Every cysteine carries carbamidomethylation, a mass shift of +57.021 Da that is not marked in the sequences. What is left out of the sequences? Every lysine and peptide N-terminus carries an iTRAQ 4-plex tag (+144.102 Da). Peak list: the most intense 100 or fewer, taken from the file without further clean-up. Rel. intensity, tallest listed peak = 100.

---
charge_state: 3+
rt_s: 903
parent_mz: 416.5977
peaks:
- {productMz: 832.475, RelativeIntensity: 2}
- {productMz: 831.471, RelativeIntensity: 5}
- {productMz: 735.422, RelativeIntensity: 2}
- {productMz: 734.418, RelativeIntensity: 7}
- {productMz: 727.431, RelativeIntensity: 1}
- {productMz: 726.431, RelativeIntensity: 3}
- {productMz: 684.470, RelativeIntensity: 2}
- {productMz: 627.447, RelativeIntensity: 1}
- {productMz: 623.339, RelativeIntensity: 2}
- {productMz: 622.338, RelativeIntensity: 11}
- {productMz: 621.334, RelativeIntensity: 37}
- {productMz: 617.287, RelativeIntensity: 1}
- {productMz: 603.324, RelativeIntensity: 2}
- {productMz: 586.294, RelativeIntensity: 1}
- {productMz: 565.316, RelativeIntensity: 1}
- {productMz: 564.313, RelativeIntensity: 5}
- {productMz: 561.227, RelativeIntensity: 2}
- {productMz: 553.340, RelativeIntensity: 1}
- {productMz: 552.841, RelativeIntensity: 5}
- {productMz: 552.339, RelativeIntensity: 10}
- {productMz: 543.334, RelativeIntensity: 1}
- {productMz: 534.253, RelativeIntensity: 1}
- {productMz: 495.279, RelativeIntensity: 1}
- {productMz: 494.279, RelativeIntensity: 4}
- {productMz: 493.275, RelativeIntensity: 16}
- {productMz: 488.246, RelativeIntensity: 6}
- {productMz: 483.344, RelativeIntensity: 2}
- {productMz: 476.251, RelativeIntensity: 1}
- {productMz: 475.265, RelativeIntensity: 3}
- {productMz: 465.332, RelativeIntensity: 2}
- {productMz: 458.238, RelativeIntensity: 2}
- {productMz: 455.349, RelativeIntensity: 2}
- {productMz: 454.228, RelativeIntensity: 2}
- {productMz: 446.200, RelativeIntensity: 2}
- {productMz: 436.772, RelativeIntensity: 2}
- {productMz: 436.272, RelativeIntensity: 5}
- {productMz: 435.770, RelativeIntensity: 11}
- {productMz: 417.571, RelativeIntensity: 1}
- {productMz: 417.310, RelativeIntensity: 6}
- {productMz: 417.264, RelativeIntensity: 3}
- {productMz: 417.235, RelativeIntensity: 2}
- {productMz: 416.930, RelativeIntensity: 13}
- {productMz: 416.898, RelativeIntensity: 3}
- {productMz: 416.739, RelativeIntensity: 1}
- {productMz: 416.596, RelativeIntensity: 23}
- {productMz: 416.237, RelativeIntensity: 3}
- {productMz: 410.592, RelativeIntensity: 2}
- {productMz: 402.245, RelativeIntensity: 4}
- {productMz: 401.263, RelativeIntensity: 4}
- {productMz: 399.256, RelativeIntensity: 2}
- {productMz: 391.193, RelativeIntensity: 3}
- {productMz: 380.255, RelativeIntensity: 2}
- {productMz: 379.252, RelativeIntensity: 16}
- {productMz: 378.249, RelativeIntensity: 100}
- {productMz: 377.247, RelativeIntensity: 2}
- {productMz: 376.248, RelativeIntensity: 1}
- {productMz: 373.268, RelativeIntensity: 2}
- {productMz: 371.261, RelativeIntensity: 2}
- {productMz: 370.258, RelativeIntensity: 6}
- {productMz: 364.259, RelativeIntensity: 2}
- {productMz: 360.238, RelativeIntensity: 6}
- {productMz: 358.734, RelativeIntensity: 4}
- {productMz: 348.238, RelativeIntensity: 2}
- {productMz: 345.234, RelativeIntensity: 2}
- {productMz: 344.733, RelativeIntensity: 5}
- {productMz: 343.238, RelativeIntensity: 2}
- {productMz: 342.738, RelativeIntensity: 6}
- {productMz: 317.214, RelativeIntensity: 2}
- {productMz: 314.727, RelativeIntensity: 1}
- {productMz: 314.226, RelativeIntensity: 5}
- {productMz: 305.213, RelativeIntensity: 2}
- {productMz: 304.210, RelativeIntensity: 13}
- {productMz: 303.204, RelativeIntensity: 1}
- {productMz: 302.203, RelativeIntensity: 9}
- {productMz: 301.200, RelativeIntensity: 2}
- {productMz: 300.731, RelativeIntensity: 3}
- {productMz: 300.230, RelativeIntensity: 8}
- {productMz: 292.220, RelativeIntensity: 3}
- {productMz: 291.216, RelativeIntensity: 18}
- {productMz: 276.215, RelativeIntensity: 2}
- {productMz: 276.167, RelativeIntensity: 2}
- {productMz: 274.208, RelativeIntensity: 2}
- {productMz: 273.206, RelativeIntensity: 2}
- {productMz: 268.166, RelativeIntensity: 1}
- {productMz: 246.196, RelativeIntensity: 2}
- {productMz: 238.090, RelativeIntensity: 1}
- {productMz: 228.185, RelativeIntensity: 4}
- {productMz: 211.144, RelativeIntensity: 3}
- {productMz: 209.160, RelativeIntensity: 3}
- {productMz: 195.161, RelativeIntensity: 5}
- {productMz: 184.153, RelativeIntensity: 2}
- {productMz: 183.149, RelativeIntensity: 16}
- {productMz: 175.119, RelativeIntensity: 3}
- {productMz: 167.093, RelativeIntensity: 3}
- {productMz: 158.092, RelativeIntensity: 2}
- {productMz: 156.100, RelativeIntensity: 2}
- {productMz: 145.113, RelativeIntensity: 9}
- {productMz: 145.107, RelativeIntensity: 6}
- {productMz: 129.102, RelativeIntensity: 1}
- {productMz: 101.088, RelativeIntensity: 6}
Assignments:
- 291.216: y1 +K
- 378.249: y2 +S
- 493.275: y3 +D
- 564.313: y4 +A
- 621.334: y5 +G
- 734.418: y6 +I
- 831.471: y7 +P
- 209.160: b1^2 +K
- 627.447: b3 +PI
- 314.226: b3^2
- 684.470: b4 +G
- 342.738: b4^2
- 435.770: b6^2 +AD
- 273.206: y1-18
- 360.238: y2-18
- 475.265: y3-18
- 476.251: y3-17
- 603.324: y5-18
- 410.592: precursor-18^3
- 416.596: precursor^3
- 183.149: int. PI-28
- 211.144: int. PI
- 268.166: int. PIG
- 454.228: int. PIGAD
- 184.153: int. PI-28+i
- 292.220: y1+i
- 314.727: b3^2+i
- 343.238: b4^2+i
- 379.252: y2+i
- 380.255: y2+2i
- 416.930: precursor^3+i
- 417.264: precursor^3+2i
- 436.272: b6^2+i
- 436.772: b6^2+2i
- 494.279: y3+i
- 495.279: y3+2i
- 565.316: y4+i
- 622.338: y5+i
- 623.339: y5+2i
- 735.422: y6+i
- 832.475: y7+i
Candidates, best first:
#1 KPIGADSK (99%)
PTMs: only the fixed ones
Formula: C47[13C]9H98N13[15N]3O15
Theoretical neutral mass: 1246.7611 Da
Mass error: +8.2 ppm
Species: Homo sapiens
Neutral mass: 1246.771 Da
Stretches of unproven order: none

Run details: The material is from Homo sapiens. The sample: material: brain vessel tissue; groups in itraq mix: control and three intracranial aneurysm subgroups (pooled). Digestion enzyme: trypsin. Tandem mass spectra were obtained on LTQ Orbitrap by means of HCD fragmentation.